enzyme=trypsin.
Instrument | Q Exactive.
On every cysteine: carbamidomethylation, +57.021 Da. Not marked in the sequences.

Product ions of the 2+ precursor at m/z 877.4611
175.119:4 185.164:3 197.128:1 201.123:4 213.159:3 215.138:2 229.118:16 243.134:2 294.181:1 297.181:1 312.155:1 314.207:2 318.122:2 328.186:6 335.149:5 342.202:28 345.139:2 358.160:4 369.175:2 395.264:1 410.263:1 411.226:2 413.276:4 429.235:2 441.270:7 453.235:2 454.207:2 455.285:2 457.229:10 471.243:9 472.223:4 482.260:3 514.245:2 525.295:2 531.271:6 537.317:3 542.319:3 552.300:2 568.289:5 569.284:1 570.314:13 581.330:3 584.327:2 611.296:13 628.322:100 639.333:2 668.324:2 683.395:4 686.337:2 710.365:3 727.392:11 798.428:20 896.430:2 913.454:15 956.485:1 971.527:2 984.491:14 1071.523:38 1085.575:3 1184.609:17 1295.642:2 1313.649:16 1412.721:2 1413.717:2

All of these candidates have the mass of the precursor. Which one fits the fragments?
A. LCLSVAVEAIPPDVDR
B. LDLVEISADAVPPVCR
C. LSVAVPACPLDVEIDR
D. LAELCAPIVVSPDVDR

B
Looking at matched b and y ions, we get 1 for A, 19 for B, 3 for C and 2 for D.

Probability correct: 99%
Annotated peaks: y1+ 175.119, y2+ 335.149, y4+ 531.271, y5+ 628.322, y6+ 727.392, y7+ 798.428, y8+ 913.454, y8++ 457.229, y9+ 984.491, y10+ 1071.523, y11+ 1184.609, y12+ 1313.649, y13+ 1412.721, b2+ 229.118, b3+ 342.202, b4+ 441.270, b5+ 570.314, b6+ 683.395, b9+ 956.485, y2-NH3+ 318.122, y4-NH3+ 514.245, y5-NH3+ 611.296, y6-NH3+ 710.365, y8-NH3+ 896.430, y12-H2O+ 1295.642, b5-H2O+ 552.300, a2+ 201.123, a3+ 314.207, a4+ 413.276, a5+ 542.319, int LV-CO 185.164, int VP 197.128, int LV 213.159, int EI-CO 215.138, int EI 243.134, int VPP 294.181, int DLV 328.186, int SADA 345.139, int VEIS 429.235, int PPVC 454.207, int LVEI 455.285, y13+ M+1 1413.717